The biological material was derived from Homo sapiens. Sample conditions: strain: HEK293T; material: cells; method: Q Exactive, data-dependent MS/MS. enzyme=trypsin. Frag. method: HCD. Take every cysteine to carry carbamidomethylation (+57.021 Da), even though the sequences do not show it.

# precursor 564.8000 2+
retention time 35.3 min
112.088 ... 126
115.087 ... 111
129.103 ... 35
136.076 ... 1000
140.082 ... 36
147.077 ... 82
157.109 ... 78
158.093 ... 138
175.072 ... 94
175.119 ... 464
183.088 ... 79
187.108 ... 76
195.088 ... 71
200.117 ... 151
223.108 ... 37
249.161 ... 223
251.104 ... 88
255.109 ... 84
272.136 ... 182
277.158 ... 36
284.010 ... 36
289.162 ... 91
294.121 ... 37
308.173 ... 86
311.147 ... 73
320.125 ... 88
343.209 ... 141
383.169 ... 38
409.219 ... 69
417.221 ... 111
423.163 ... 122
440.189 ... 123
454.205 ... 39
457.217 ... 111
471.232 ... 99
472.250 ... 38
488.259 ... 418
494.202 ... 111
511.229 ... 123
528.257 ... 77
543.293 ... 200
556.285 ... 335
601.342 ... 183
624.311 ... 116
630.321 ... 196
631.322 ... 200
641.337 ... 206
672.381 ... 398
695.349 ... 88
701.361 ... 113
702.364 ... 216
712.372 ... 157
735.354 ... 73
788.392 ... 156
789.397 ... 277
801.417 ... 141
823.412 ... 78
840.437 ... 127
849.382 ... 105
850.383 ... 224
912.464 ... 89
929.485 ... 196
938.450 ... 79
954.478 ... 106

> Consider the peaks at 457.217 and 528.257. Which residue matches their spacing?
Here the gap is 71.040, a match for alanine (A) with its residue mass of 71.037.

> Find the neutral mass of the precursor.
A neutral mass of 1127.585 Da follows from (m/z − 1.00728) × 2.

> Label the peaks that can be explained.
175.119: y1 +R; 289.162: y2 +N; 417.221: y3 +Q; 488.259: y4 +A; 601.342: y5 +I; 672.381: y6 +A; 801.417: y7 +E; 929.485: y8 +Q; 200.117: b1 +[Carbamyl]-R; 457.217: b3 +QE; 528.257: b4 +A; 641.337: b5 +I; 712.372: b6 +A; 840.437: b7 +Q; 954.478: b8 +N; 157.109: y1-H2O; 158.093: y1-NH3; 272.136: y2-NH3; 471.232: y4-NH3; 912.464: y8-NH3; 311.147: b2-NH3; 440.189: b3-NH3; 511.229: b4-NH3; 624.311: b5-NH3; 695.349: b6-NH3; 823.412: b7-NH3; 556.285: parent-NH3^2; 112.088: imm(R-NH3)

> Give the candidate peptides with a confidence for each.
{"[Carbamyl]-RQEAIAQNR": "99%"}

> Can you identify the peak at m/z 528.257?
Ion: b4. m/z: 528.257. Corresponds to the first 4 residues (RQEA), charge 1+.

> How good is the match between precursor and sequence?
The m/z should be 564.7971 in theory, so the error is +5.2 ppm.